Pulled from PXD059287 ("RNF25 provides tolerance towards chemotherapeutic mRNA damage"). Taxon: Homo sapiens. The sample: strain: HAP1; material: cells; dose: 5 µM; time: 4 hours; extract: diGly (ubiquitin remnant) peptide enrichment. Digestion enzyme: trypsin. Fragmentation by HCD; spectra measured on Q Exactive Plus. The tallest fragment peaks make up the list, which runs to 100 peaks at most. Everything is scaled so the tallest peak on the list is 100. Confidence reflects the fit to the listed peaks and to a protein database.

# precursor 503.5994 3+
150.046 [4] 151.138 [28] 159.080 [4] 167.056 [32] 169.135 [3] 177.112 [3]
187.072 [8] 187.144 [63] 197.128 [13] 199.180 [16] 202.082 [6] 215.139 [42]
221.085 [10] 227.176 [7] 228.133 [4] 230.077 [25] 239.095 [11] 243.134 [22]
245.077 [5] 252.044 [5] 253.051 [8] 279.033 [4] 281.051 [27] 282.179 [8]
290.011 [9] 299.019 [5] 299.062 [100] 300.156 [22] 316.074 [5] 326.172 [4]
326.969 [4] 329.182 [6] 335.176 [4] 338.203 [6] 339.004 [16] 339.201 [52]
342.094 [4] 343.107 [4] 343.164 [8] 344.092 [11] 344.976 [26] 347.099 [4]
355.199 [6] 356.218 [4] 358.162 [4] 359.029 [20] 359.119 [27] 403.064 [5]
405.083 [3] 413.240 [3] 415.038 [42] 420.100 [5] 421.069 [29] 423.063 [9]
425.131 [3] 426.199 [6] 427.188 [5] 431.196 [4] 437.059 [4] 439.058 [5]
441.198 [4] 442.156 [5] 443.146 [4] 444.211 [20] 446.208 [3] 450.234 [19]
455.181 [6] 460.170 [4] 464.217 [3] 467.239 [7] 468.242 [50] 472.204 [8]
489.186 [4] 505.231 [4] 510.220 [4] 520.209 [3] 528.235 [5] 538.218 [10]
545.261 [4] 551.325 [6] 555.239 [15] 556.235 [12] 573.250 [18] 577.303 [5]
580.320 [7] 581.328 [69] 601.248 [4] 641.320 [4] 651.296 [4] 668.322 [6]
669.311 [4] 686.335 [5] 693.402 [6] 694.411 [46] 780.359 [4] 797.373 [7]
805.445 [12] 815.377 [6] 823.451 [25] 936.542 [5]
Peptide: TLNDELEIIEGMK[+4.0251]
Match confidence: 99%
Molecular formula: C64H105[2H]4N15O24S
Calculated mass: 1507.7742 Da
Precursor mass error: +1.5 ppm
Matched intensity: 56%
Source protein: 60 kDa heat shock protein, mitochondrial (HSPD1, P10809)
Residues: 206-218
Organism: Homo sapiens
Residues the ladder does not order: T1-L2
Explained peaks: 151.138: y_1, 187.072: internal EG, 187.144: a_2, 197.128: b_2-H2O, 199.180: internal II-CO, 202.082: internal ND-CO, 215.139: b_2, 227.176: internal II, 228.133: internal LN, 230.077: internal ND, 243.134: internal EL, 245.077: internal DE, 282.179: y_2, 300.156: internal IEG, 329.182: b_3, 339.201: y_3, 343.164: internal LND, 356.218: internal LEI, 358.162: internal DEL, 359.119: internal NDE, 413.240: internal IIEG, 426.199: b_4-H2O, 427.188: b_4-NH3, 431.196: internal IEGM, 444.211: b_4, 450.234: y_4-H2O, 468.242: y_4, 472.204: internal LNDE, 545.261: a_5, 555.239: b_5-H2O, 573.250: b_5, 581.328: y_5, 668.322: b_6-H2O, 669.311: b_6-NH3, 686.335: b_6, 694.411: y_6, 797.373: b_7-H2O, 805.445: y_7-H2O, 815.377: b_7, 823.451: y_7, 936.542: y_8